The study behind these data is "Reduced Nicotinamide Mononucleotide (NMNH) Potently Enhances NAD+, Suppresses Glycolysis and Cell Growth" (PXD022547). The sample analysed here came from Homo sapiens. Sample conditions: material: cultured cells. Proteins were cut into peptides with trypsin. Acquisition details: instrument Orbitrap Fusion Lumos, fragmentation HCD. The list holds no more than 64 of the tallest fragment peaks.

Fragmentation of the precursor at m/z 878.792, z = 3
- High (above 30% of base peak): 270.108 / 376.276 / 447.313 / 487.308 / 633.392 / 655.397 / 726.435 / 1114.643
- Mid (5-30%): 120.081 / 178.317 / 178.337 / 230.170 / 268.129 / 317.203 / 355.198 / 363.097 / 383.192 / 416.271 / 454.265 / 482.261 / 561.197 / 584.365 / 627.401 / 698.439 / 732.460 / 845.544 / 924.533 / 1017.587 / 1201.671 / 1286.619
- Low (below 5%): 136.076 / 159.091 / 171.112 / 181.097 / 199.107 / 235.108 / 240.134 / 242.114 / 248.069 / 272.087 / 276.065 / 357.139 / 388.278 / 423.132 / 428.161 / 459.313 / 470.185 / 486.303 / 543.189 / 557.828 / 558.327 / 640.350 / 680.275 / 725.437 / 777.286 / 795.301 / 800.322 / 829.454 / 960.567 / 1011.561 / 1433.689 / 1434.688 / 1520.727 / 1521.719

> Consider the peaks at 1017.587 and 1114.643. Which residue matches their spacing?
Gap 97.056: proline (P), residue mass 97.053.

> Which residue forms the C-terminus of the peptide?
Lysine, K.

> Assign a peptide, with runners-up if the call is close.
[+229.1629]-SVAPAAPTSC[+57.0215]DFSPGDLVWAK[+229.1629]
How sure: 99%

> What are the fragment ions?
376.28 y1, 447.31 y2, 633.39 y3, 732.46 y4, 845.54 y5, 960.57 y6, 1017.59 y7, 1114.64 y8, 557.83 y8++, 1201.67 y9, 317.20 b1, 416.27 b2, 487.31 b3, 584.37 b4, 655.40 b5, 726.44 b6, 924.53 b8, 1011.56 b9, 1286.62 b11, 1433.69 b12, 1520.73 b13, 388.28 a2, 459.31 a3, 627.40 a5, 698.44 a6, 171.11 internal VA, 181.10 internal PT-H2O, 199.11 internal PT, 235.11 internal FS, 240.13 internal APA, 242.11 internal SPG, 248.07 internal SC[+57.0215], 270.11 internal PGD, 276.07 internal C[+57.0215]D, 357.14 internal SPGD, 363.10 internal SC[+57.0215]D, 383.19 internal PGDL, 423.13 internal C[+57.0215]DF, 482.26 internal PGDLV, 561.20 internal PTSC[+57.0215]D, 120.08 Imm-F, 159.09 Imm-W, 230.17 intact tag, 558.33 y8++ iso1, 1434.69 b12 iso1, 1521.72 b13 iso1

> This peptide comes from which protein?
DNA mismatch repair protein Msh6 (MSH6, P52701), residues 79 to 99.